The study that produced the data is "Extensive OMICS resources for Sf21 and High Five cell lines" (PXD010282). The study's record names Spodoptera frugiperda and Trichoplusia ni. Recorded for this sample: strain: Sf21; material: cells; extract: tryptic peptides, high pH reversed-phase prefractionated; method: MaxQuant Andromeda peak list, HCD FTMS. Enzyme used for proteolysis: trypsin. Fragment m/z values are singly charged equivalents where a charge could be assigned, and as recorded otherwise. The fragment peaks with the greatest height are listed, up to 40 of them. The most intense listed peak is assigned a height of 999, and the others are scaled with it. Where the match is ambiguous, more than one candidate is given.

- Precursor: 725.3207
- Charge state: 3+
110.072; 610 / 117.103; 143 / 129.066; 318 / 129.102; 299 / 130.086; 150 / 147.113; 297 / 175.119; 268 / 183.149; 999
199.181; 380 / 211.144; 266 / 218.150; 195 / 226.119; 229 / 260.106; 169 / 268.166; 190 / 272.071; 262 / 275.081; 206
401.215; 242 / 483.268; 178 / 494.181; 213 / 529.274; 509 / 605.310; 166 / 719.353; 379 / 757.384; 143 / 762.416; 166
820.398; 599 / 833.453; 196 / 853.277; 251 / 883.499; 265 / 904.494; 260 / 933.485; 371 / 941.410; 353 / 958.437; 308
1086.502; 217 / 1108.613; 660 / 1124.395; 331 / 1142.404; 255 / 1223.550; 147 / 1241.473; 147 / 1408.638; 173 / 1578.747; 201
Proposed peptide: EC[+57.0215]EGEHEVN[+0.9840]GVLTNC[+57.0215]NIAK
P(correct): 85%
Also possible: something else (confidence 15%)
Molecular formula: C87H140N26O35S2
Theoretical neutral mass: 2172.9416 Da
Cleavages seen: 7 of 18
Observed mass: 2172.940 Da
Residues whose order the peaks leave open: E1-G10, C15-I17
Fragment annotation: [(110.072, "imm H"), (129.102, "y1-H2O+"), (130.086, "y1-NH3+"), (147.113, "y1+"), (218.150, "y2+"), (272.071, "b2-H2O+"), (605.310, "y5+"), (719.353, "y6+"), (820.398, "y7+"), (853.277, "b7-H2O+"), (933.485, "y8+"), (1124.395, "b10-H2O+"), (1142.404, "b10+"), (1241.473, "b11+")]